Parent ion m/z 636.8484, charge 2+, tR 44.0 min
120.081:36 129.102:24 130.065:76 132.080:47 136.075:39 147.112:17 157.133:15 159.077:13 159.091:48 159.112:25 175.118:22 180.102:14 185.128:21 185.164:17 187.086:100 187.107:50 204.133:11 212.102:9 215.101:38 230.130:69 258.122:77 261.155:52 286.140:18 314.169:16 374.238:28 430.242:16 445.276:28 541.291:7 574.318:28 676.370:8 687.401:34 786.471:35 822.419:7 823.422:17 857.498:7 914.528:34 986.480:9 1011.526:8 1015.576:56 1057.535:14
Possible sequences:
1. AWTGAVLEAIGGK: 99%
Chemical formula: C58H93N15O17 | Intensity explained: 55% | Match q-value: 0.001
Peak labels: y1-18 (129.102), y1 (147.112), internal AI-28 (157.133), internal TG (159.077), W immonium (159.091), internal AI (185.128), y2-17 (187.107), y2 (204.133), a2 (230.130), b2 (258.122), y3 (261.155), internal LEA (314.169), y4 (374.238), y5 (445.276), y6 (574.318), y7 (687.401), y8 (786.471), y10 (914.528), y11 (1015.576)

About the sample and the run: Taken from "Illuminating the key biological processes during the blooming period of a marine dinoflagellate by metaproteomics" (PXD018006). Taxonomy: Prorocentrum donghaiense. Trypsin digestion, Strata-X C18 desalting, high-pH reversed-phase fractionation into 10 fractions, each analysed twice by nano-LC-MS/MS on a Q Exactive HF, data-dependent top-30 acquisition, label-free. The sample: material: cells (field phytoplankton); setting: coastal sea, dinoflagellate bloom area; extract: tryptic peptides, high-pH reversed-phase fraction. The protein sample was treated with trypsin for digestion. Measured on Q Exactive HF (HCD).